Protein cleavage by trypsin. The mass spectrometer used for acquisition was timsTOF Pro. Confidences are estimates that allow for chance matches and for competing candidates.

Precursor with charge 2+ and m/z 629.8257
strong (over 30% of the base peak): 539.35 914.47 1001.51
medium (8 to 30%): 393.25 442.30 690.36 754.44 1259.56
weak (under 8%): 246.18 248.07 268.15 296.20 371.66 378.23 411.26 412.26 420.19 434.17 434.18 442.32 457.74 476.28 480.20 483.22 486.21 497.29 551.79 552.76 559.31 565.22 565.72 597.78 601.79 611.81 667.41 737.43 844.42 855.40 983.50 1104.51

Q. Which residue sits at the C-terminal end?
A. K, that is, lysine.

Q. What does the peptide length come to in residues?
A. Its length is 12 residues.

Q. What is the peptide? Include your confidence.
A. GTVSC[Carbamidomethyl]SQPPVVK (99%)

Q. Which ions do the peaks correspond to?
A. 539.35 -> y5; 1001.51 -> y9; 914.47 -> y8; 754.44 -> y7; 393.25 -> int. PPVV; 442.30 -> y4; 667.41 -> y6; 296.20 -> int. PVV; 434.17 -> int. VSC[Carbamidomethyl]S; 246.18 -> y2; 983.50 -> y9-H2O; 248.07 -> int. SC[Carbamidomethyl]; 457.74 -> y8++

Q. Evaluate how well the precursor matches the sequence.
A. The calculated value is m/z 629.8266, and the resulting error is -1.5 ppm.

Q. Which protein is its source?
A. Versican core protein (vcanb, A0A8K9X144, Oncorhynchus mykiss), residues 1440 to 1451 (other genes whose proteins hold it: 3).

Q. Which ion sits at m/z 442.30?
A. The signal at m/z 442.30 is annotated y4: the last 4 residues (PVVK), charge 1+.